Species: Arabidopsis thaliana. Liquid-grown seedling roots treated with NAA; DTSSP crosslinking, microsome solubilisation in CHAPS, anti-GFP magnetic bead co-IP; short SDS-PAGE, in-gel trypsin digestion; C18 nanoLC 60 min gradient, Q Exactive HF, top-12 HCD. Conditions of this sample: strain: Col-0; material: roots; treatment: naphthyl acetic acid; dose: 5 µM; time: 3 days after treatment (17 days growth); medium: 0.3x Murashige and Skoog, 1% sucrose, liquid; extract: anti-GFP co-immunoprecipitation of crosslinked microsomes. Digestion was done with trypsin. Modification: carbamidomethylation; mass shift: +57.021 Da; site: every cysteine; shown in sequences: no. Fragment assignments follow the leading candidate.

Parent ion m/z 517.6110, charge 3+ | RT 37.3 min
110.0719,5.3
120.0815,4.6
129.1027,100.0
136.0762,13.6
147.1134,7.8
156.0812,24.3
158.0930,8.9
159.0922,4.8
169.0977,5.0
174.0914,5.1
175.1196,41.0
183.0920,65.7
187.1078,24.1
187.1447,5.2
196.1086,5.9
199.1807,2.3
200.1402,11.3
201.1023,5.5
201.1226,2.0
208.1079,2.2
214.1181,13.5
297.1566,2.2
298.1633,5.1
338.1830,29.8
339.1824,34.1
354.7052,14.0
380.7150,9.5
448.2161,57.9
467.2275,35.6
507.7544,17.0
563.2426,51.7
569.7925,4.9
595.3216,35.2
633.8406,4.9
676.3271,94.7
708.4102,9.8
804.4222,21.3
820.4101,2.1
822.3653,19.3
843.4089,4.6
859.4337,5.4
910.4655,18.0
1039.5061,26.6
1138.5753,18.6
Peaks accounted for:
y1 175.1196
y2 338.1830
y3 467.2275
y4 595.3216
y4²⁺ 298.1633
y5 708.4102
y5²⁺ 354.7052
y7 910.4655
y8 1039.5061
y9 1138.5753
y9²⁺ 569.7925
y10²⁺ 633.8406
b2 214.1181
y1-NH3 158.0930
b2-H2O 196.1086
imm. Y 136.0762
Proposed sequence: VNAKVESDIKEYR (confidence 99%)
Mods: none
Theoretical neutral mass: 1549.8100 Da
Mass error: +0.7 ppm
Share of listed intensity explained: 32%
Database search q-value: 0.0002
From protein: At1g18720/F6A14_17 (At1g18720, Q9M9U3)
Location: 184-196
Neutral mass: 1549.811 Da
Order not fixed by the main ion series: V1-N2, S7-D8